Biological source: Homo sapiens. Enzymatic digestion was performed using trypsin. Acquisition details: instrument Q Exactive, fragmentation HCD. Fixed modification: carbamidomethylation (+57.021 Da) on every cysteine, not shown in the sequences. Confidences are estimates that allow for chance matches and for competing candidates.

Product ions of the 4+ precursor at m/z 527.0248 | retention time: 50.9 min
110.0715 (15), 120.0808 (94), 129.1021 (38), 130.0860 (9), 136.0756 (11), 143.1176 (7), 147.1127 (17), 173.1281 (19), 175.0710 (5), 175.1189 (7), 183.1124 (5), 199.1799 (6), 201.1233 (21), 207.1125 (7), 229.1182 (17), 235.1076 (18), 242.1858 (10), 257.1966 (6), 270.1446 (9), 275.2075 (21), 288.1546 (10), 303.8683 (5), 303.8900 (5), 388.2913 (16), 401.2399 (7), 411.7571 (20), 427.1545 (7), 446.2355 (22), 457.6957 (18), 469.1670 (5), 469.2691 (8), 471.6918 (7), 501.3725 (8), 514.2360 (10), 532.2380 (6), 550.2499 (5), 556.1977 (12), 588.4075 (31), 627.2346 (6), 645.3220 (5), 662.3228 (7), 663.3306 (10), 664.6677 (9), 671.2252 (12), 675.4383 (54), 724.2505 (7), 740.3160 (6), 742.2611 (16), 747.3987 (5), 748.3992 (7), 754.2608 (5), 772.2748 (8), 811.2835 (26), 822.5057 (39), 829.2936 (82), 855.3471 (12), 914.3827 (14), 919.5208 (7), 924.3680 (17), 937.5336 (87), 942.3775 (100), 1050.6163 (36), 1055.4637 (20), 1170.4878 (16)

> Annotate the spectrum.
- 147.1127: y1 +K
- 275.2075: y2 +K
- 388.2913: y3 +L
- 501.3725: y4 +L
- 588.4075: y5 +S
- 675.4383: y6 +S
- 822.5057: y7 +F
- 411.7571: y7++
- 937.5336: y8 +D
- 469.2691: y8++
- 1050.6163: y9 +L
- 664.6677: y18+++
- 201.1233: b2 +IS
- 942.3775: b9
- 471.6918: b9++
- 1055.4637: b10 +I
- 129.1021: y1-H2O
- 130.0860: y1-NH3
- 257.1966: y2-H2O
- 919.5208: y8-H2O
- 183.1124: b2-H2O
- 924.3680: b9-H2O
- 173.1281: a2
- 288.1546: a3
- 914.3827: a9
- 175.0710: internal-SS
- 207.1125: internal-FS-CO
- 229.1182: internal-LD
- 235.1076: internal-FS
- 242.1858: internal-LK
- 401.2399: internal-SSLL
- 427.1545: internal-SDSH
- 469.1670: internal-DSHE
- 110.0715: immonium H
- 120.0808: immonium F

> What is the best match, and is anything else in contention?
ISDSHEDTGILDFSSLLKK 99%

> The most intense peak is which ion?
The peak at m/z 942.3775 is assigned to b9, which represents the first 9 residues (ISDSHEDTG), charge 1+.